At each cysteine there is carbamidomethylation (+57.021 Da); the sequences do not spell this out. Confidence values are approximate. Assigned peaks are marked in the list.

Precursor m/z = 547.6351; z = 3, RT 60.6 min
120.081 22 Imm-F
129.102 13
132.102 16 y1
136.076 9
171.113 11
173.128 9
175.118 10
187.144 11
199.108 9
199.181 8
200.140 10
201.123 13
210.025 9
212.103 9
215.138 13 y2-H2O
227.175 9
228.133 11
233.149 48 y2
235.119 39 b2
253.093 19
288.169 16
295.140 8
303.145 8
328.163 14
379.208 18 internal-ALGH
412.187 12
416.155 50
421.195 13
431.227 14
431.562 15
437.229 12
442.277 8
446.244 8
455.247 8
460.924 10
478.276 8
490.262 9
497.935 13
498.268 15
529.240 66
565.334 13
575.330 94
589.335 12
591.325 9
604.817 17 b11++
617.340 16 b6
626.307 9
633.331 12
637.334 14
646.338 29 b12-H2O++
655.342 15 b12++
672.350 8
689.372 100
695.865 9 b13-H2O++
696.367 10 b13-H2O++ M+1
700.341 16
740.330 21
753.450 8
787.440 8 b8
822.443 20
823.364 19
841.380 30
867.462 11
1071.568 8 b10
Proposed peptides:
1) HPTPLALGHFHTVTL | 0.99
Calculated mass: 1639.8835 Da; Error: +0.0 ppm; Source protein: Basement membrane-specific heparan sulfate proteoglycan core protein (HSPG2, P98160); Species: Homo sapiens; Neutral mass: 1639.883 Da; Order taken from the database: H1-P2, T3-A6, L7-G8, H9-F10

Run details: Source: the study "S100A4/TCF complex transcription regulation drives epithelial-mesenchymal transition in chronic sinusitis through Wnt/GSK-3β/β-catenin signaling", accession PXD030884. This sample is of Homo sapiens origin. Label-free proteomic comparison of nasal mucosal tissue from patients with chronic rhinosinusitis and matched non-CRS control subjects, to find differentially expressed proteins linked to epithelial-mesenchymal transition. Only one CRS patient run is present in this deposit. Experimental condition: material: nasal mucosa tissue; clinical group: chronic rhinosinusitis. Proteins were proteolysed with trypsin. Setup: Q Exactive HF, HCD.